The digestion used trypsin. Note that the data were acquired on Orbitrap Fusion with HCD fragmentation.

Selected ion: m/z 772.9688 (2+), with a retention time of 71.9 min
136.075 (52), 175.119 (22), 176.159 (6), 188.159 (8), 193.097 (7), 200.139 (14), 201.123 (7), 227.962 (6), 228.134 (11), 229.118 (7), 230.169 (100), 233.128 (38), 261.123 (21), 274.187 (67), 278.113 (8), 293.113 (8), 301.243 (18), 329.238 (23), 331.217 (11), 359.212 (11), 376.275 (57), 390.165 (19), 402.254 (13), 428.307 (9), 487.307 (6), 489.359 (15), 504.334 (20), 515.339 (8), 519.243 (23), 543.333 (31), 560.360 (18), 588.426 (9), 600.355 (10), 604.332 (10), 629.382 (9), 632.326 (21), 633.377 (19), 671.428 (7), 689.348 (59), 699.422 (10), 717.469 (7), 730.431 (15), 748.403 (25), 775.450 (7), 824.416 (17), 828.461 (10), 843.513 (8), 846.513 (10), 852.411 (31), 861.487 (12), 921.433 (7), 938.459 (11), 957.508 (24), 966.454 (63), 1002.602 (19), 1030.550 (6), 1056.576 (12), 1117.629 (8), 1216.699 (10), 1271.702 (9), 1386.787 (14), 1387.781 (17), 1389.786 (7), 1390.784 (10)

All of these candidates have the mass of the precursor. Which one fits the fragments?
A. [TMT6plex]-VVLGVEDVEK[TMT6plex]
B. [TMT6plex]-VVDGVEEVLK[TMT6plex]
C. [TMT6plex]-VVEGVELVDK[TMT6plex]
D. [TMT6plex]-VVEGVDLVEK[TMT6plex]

Answer: B

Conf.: very high
Peak annotations: intact tag at 230.169; a1 at 301.243; b1 at 329.238; y1 at 376.275; b2 at 428.307; y2 at 489.359; a3 at 515.339; b3 at 543.333; y3 at 588.426; b4 at 600.355; a5 at 671.428; b5 at 699.422; y4 at 717.469; b6 at 828.461; y5 at 846.513; b7 at 957.508; y7 at 1002.602; b8 at 1056.576; y8 at 1117.629; y9 at 1216.699